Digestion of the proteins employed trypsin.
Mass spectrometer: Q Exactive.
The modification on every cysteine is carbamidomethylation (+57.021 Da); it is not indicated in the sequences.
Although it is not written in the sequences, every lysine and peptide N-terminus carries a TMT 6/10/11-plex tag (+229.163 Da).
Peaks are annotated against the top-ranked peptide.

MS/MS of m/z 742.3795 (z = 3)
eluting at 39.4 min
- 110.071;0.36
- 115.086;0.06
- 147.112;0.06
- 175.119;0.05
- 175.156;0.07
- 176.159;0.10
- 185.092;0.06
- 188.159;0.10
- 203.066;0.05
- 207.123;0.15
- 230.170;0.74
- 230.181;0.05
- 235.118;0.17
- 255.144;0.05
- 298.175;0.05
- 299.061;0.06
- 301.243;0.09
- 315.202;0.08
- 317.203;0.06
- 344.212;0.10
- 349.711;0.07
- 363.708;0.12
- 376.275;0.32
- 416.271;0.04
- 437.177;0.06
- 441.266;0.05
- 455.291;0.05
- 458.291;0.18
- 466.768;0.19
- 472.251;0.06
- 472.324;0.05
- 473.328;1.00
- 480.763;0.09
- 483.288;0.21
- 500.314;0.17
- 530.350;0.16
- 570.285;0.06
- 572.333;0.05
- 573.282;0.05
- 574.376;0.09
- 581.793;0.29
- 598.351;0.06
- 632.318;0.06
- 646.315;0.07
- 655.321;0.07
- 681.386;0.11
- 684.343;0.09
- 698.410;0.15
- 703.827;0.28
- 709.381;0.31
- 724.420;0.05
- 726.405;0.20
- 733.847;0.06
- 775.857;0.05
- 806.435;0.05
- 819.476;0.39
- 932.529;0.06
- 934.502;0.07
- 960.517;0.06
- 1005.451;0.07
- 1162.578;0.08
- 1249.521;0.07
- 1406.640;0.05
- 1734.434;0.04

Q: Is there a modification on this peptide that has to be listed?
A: Yes. The peptide carries the following: deamidation on N10.

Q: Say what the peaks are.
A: [(376.275, "y1 +K"), (473.328, "y2 +P"), (574.376, "y3 +T"), (819.476, "y6 +GST"), (934.502, "y7 +N[Deamidated]"), (344.212, "b1 +N"), (500.314, "b2 +R"), (726.405, "b4 +PE"), (363.708, "b4++"), (960.517, "b6 +PH"), (480.763, "b6++"), (1162.578, "b8 +SD"), (581.793, "b8++"), (646.315, "b9++ +E"), (1406.640, "b10 +N[Deamidated]"), (703.827, "b10++"), (775.857, "b12++ +GS"), (483.288, "b2-NH3"), (709.381, "b4-NH3"), (806.435, "b5-NH3"), (472.251, "b6-NH3++"), (573.282, "b8-NH3++"), (698.410, "a4"), (932.529, "a6"), (203.066, "int SD"), (207.123, "int PH-CO"), (235.118, "int PH"), (437.177, "int PHSD"), (110.071, "immonium H"), (230.170, "intact tag")]

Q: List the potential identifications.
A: NRPEPHSDEN[Deamidated]GSTTPK
Assignment confidence: firm
Competing matches: none found

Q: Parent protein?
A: CCAAT/enhancer-binding protein zeta (CEBPZ, Q03701), residues 143 to 158.

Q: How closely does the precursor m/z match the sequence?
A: The deviation from the calculated m/z of 742.3781 is +1.8 ppm.

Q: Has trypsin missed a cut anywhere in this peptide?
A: None were missed.

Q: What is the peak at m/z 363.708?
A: You are looking at b4++ at m/z 363.708, which corresponds to the first 4 residues (NRPE), charge 2+.